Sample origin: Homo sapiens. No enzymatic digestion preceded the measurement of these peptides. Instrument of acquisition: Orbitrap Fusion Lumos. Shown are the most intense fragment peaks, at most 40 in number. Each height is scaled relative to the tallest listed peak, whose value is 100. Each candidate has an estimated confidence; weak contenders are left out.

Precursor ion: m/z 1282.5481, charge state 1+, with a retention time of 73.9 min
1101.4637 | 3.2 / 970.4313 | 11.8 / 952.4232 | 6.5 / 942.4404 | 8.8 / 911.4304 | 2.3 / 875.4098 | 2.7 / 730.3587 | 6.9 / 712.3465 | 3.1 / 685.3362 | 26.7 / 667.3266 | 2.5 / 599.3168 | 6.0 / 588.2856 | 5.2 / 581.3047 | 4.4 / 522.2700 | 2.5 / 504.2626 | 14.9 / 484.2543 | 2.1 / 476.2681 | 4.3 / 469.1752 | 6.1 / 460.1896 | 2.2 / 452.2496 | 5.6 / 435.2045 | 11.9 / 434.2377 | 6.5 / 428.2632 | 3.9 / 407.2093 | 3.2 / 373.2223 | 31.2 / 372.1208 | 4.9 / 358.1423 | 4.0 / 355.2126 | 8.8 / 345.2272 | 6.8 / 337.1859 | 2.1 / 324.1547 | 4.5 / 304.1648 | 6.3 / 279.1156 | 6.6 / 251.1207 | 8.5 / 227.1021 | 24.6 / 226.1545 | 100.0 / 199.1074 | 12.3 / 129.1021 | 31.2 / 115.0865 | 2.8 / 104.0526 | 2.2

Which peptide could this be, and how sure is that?
(pyro)-QEMPEPKFMY (very strong)

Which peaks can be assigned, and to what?
685.3362 (y5), 970.4313 (b8), 942.4404 (a8), 952.4232 (b8-18), 469.1752 (b4), 588.2856 (y4), 372.1208 (b3), 1101.4637 (b9), 911.4304 (y7), 460.1896 (y3), 104.0526 (Imm-M)

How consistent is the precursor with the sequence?
With a calculated m/z of 1282.5483, the error comes to -0.1 ppm.

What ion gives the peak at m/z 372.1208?
m/z 372.1208 is due to b3, that is, the first 3 residues (QEM), charge 1+.